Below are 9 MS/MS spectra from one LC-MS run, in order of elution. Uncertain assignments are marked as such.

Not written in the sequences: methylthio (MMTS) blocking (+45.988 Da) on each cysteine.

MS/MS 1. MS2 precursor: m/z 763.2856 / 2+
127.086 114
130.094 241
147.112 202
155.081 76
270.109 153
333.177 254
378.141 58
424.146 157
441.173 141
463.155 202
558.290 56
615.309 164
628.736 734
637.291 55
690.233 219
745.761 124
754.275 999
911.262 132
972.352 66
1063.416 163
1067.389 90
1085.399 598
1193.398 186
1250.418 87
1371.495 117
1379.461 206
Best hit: not identified

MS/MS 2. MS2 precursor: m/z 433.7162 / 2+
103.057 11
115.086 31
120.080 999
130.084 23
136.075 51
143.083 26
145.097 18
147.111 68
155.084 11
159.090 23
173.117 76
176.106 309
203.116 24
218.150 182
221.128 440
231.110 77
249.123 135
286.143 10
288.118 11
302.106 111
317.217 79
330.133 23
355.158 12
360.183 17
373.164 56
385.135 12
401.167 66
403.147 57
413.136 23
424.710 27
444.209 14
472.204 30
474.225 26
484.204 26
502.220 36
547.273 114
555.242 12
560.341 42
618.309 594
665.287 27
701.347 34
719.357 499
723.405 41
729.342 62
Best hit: unidentified

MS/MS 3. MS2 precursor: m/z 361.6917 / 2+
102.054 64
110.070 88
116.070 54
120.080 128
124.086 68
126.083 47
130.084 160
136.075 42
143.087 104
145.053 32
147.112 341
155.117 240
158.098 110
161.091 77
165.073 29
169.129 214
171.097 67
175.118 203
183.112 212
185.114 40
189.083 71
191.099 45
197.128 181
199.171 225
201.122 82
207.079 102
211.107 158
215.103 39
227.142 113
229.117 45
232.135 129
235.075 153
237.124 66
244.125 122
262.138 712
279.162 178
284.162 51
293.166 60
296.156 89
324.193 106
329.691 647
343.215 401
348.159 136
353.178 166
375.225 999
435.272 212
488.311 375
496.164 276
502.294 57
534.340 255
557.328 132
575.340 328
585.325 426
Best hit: none found

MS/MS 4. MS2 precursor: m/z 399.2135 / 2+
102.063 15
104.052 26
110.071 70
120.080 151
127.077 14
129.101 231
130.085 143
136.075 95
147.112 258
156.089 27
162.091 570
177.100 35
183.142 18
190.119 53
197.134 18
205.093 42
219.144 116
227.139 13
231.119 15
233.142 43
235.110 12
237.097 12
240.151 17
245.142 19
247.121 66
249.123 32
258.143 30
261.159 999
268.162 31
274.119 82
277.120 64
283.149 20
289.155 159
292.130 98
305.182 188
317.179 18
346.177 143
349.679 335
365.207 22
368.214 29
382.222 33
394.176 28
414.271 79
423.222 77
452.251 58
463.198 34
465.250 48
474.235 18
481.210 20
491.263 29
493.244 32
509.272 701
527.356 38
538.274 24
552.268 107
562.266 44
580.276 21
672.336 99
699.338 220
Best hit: unassigned

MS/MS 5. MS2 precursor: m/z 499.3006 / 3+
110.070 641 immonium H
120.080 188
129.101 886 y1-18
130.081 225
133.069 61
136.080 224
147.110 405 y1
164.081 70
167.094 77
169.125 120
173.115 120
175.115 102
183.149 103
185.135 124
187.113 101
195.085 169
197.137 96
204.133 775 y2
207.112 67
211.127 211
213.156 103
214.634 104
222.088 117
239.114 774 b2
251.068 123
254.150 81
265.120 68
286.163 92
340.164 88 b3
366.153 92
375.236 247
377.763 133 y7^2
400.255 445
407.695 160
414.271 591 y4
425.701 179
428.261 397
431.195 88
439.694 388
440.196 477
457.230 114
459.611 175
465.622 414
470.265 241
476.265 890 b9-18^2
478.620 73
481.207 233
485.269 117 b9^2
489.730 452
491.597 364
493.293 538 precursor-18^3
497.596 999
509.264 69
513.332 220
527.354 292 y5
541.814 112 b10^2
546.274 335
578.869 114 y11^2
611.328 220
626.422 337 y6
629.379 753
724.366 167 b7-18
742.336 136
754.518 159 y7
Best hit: THTTTSLKVLPLGK
How sure: strong, 95%
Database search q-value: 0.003

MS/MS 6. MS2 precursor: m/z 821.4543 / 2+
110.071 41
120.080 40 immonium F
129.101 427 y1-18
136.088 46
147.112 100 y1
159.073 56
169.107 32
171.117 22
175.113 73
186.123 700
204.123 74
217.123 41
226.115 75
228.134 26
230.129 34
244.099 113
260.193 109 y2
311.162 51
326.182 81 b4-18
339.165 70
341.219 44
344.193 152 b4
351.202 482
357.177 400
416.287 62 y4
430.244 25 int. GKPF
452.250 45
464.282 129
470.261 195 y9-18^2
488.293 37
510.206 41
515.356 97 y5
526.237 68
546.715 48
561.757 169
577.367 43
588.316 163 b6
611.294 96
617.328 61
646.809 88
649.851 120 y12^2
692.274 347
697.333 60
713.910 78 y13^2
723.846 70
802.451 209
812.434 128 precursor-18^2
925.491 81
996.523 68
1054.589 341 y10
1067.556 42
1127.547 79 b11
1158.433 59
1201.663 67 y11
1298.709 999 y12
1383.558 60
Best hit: SAGKPFPVNNDVGVLK
How sure: strong, 95%
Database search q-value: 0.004

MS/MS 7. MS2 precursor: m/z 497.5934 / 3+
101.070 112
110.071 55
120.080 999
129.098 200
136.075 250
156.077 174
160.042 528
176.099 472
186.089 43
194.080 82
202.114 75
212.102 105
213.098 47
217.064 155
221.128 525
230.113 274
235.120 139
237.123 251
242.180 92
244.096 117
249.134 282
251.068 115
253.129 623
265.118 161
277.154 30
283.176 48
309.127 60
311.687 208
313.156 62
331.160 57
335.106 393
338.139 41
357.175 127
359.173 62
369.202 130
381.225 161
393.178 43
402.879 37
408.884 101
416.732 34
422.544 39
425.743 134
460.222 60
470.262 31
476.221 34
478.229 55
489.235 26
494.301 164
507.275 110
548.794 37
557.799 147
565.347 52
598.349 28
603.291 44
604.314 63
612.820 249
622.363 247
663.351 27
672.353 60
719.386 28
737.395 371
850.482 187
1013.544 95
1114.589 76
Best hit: no peptide assigned

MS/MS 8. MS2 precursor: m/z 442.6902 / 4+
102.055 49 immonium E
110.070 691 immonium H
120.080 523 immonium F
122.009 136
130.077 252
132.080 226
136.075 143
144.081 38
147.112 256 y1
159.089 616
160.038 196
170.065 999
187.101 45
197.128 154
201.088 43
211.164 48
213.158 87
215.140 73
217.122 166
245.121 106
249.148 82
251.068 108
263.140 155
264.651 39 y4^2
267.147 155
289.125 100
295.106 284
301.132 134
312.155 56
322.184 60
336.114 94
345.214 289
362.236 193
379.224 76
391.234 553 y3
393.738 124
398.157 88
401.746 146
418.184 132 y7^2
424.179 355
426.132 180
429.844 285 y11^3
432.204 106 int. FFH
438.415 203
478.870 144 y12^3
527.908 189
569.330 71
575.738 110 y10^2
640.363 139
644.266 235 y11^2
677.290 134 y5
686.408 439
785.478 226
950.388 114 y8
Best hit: WFFHAEDGTCHPFK
How sure: very strong, 98%
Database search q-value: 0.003

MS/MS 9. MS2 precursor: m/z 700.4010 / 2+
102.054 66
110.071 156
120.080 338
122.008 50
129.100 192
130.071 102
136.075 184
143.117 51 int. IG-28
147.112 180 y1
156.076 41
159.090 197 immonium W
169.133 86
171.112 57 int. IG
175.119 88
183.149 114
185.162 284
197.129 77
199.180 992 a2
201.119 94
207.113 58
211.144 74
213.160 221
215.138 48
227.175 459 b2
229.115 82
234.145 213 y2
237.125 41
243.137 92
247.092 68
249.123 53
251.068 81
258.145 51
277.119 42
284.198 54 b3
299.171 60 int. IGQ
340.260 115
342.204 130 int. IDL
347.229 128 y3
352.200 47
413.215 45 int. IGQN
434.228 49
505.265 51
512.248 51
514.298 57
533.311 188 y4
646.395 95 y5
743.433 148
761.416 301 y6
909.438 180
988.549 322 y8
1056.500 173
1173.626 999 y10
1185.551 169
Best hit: LIGQNIDLWLSK
How sure: very strong, 99%
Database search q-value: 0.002

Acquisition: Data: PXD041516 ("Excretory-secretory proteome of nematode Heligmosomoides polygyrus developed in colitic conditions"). Derived from Heligmosomoides polygyrus bakeri. Sample conditions: material: excretory-secretory products; time: L4 stage (6 days post infection). Proteins were cut into peptides with trypsin. Instrument used: LTQ Orbitrap Elite.